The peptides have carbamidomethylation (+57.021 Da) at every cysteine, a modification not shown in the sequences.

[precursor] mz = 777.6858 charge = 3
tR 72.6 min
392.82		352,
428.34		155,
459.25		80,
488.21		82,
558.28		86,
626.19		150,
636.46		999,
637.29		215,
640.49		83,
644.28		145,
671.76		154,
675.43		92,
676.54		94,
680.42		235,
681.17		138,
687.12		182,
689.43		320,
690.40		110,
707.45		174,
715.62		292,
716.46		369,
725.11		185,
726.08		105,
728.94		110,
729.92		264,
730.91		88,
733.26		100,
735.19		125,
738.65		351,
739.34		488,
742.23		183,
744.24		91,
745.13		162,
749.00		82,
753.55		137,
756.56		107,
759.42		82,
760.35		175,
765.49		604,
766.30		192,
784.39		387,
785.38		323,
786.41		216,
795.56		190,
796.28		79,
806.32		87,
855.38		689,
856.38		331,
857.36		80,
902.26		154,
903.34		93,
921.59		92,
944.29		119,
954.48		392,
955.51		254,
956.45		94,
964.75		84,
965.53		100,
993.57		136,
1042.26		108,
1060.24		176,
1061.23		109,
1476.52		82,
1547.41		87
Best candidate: GDVMS(+79.97)TACGTPGYVAPEVLAQK
Confidence: 0.70
Could also be: GDVMST(+79.97)ACGTPGYVAPEVLAQK (confidence 0.20)
Same sequence; the site is what is uncertain.
From protein: Calcium/calmodulin-dependent protein kinase type 1D (Camk1d, Q8BW96)
Residues: 175-196
Taxon: Mus musculus
Neutral mass: 2330.036 Da
Peak assignments (top candidate): 459.25 -> y4, 558.28 -> y5, 784.39 -> y7, 392.82 -> y7++, 855.38 -> y8, 428.34 -> y8++, 954.48 -> y9, 636.46 -> y12++, 687.12 -> y13++, 715.62 -> y14++, 795.56 -> y15++, 964.75 -> y18++, 742.23 -> b7, 902.26 -> b8, 1060.24 -> b10, 689.43 -> b13++, 1476.52 -> b14, 738.65 -> b14++, 1547.41 -> b15, 993.57 -> b19++, 644.28 -> b7-H3PO4, 1042.26 -> b10-H2O, 640.49 -> b13-H3PO4++, 729.92 -> b14-H2O++, 765.49 -> b15-H2O++, 944.29 -> b19-H3PO4++, 725.11 -> b15-H3PO4++ or b7-NH3, 745.13 -> prec-H3PO4+++, 856.38 -> y8 isotope, 903.34 -> b8 isotope, 955.51 -> y9 isotope, 1061.23 -> b10 isotope

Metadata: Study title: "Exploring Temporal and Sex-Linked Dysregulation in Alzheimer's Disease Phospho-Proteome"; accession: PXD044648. Sample organism: Mus musculus. Peptides were produced with trypsin as the protease. Spectra were acquired by CID fragmentation; the instrument was LTQ Orbitrap Elite. Fragments were measured at unit resolution, so match them within 0.5 m/z.